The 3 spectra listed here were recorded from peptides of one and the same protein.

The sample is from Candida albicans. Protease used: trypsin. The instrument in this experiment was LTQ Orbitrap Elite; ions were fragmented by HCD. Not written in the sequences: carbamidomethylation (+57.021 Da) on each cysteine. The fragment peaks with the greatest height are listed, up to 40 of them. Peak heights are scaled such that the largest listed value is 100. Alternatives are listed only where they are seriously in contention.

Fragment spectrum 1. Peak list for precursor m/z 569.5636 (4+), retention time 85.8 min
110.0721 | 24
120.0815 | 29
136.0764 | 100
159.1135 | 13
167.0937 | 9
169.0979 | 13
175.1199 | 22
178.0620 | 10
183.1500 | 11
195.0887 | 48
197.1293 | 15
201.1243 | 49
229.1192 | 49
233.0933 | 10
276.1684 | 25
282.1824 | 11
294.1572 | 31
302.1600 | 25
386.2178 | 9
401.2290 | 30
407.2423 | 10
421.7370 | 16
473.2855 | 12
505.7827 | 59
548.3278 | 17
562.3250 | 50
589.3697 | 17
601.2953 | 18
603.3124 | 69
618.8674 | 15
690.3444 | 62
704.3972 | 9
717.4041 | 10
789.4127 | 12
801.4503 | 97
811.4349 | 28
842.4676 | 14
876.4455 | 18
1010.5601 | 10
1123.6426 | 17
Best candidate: GHVLLGGHAPALIYSVSPTETR
ID confidence: confident, 99%
Fragment ions: 136.0764 [imm. Y], 603.3124 [y5+], 690.3444 [y6+], 505.7827 [b11++], 562.3250 [b12++], 195.0887 [b2+], 294.1572 [b3+], 302.1600 [y5++], 276.1684 [y2+], 110.0721 [imm. H], 175.1199 [y1+], 876.4455 [y8+], 1123.6426 [b12+], 421.7370 [b9++], 618.8674 [b13++], 842.4676 [b9+], 169.0979 [internal AP], 789.4127 [y7+], 282.1824 [internal PAL], 407.2423 [b4+], 1010.5601 [b11+], 167.0937 [a2+], 386.2178 [b8++]

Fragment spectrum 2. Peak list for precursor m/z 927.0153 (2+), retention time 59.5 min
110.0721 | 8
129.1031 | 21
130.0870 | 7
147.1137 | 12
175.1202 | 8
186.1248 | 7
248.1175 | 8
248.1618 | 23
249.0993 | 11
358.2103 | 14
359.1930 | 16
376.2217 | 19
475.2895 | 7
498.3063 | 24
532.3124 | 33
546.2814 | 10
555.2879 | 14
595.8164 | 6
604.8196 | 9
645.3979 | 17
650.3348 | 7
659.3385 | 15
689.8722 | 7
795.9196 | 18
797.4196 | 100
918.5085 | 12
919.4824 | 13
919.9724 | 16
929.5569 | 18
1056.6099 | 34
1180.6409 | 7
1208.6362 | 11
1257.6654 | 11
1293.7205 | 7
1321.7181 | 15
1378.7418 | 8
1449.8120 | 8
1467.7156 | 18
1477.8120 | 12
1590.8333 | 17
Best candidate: ILRDPSDPNTVIGVQTK
ID confidence: confident, 99%
Fragment ions: 797.4196 [b7+], 1056.6099 [y10+], 532.3124 [y5+], 498.3063 [b4+], 248.1618 [y2+], 129.1031 [y1-H2O+], 376.2217 [y3+], 645.3979 [y6+], 359.1930 [y3-NH3+], 1321.7181 [b12+], 555.2879 [b10++], 358.2103 [y3-H2O+], 147.1137 [y1+], 1477.8120 [b14+], 918.5085 [prec-NH3++], 1208.6362 [b11+], 546.2814 [b10-H2O++], 604.8196 [b11++], 1449.8120 [a14+], 1378.7418 [b13+], 1293.7205 [a12+], 689.8722 [b13++], 475.2895 [y4+], 1180.6409 [a11+], 130.0870 [y1-NH3+], 595.8164 [b11-H2O++]

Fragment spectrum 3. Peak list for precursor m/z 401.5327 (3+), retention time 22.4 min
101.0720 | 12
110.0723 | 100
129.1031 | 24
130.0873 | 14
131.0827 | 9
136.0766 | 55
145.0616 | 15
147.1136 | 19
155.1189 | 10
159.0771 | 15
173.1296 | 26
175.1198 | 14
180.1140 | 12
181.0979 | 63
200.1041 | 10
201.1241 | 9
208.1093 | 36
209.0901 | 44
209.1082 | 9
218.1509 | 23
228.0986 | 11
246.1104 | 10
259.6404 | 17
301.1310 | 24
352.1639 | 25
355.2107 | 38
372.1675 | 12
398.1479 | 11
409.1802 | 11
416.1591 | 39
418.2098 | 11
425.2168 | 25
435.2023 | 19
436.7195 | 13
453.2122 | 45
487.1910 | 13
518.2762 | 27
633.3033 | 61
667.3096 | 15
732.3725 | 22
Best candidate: QPSGTVDYHAK
ID confidence: confident, 99%
Fragment ions: 110.0723 [imm. H], 633.3033 [y5+], 136.0766 [imm. Y], 453.2122 [b5-H2O+], 209.0901 [b2-NH3+], 416.1591 [internal DYH], 355.2107 [y3+], 208.1093 [b2-H2O+], 518.2762 [y4+], 352.1639 [b4-H2O+], 129.1031 [y1-H2O+], 301.1310 [internal YH], 218.1509 [y2+], 732.3725 [y6+], 147.1136 [y1+], 259.6404 [y4++], 667.3096 [b7-H2O+], 145.0616 [internal SG], 159.0771 [internal GT], 130.0873 [y1-NH3+], 436.7195 [y8-H2O++], 372.1675 [internal YHA], 101.0720 [a1+], 228.0986 [internal SGT-H2O], 246.1104 [internal SGT], 131.0827 [internal GT-CO], 201.1241 [y2-NH3+]

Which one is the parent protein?
Squalene epoxidase ERG1 (ERG1, Q92206).

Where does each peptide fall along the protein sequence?
ILRDPSDPNTVIGVQTK (167-183), QPSGTVDYHAK (184-194), GHVLLGGHAPALIYSVSPTETR (238-259).

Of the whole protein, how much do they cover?
Coverage by residue: 50 of 496 (10%).